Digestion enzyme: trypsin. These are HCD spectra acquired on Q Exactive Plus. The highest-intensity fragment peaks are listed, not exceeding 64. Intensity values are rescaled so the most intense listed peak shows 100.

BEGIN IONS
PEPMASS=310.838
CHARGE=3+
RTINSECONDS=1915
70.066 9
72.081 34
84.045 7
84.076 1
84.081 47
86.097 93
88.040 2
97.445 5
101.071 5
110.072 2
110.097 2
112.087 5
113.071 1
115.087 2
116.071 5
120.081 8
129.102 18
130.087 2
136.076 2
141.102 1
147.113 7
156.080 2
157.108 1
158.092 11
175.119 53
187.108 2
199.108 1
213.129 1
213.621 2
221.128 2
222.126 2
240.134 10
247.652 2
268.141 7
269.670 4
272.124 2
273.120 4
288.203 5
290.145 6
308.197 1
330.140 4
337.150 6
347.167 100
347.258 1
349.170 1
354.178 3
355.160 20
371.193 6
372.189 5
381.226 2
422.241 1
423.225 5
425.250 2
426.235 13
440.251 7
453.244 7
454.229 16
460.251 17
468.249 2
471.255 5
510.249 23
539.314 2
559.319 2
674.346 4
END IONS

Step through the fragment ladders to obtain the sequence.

Since the precursor at m/z 310.838 has charge 3+, its neutral mass is 929.492 Da.

Stepping through the y ions from the C-terminus, beginning from water plus a proton (19.018):
y1 175.119: +156.101 = R
y2 290.145: +115.026 = D
y3 347.167: +57.022 = G
y4 460.251: +113.084 = L/I
y5 559.319: +99.068 = V
y6 674.346: +115.027 = D
Spacing between the final y ion and MH+: 256.15 = a gap consistent with K + Q

Start at 1.007 (a proton) and follow the b series from the N-terminus:
b? 372.189: +371.182 = a gap, left open
b? 471.255: +99.066 = V

Partial sequence: {256.15}DVLGDR. Read L as L or I.

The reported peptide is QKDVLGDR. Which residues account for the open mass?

Gap 256.15 -> QK (256.154)
Calculated mass 929.493 Da; observed 929.492 Da.

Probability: 99%
Identified fragments:
- 72.081: V immonium
- 84.045: Q-17 immonium
- 84.081: K-17 immonium
- 86.097: L/I immonium
- 88.040: D immonium
- 101.071: a1
- 112.087: R-17 immonium
- 120.081: b2-18^2
- 157.108: y1-18
- 158.092: y1-17
- 175.119: y1
- 240.134: b2-17
- 273.120: y2-17
- 290.145: y2
- 330.140: y3-17
- 347.167: y3
- 354.178: b3-18
- 355.160: b3-17
- 372.189: b3
- 453.244: b4-18
- 454.229: b4-17
- 460.251: y4
- 471.255: b4
- 559.319: y5
- 674.346: y6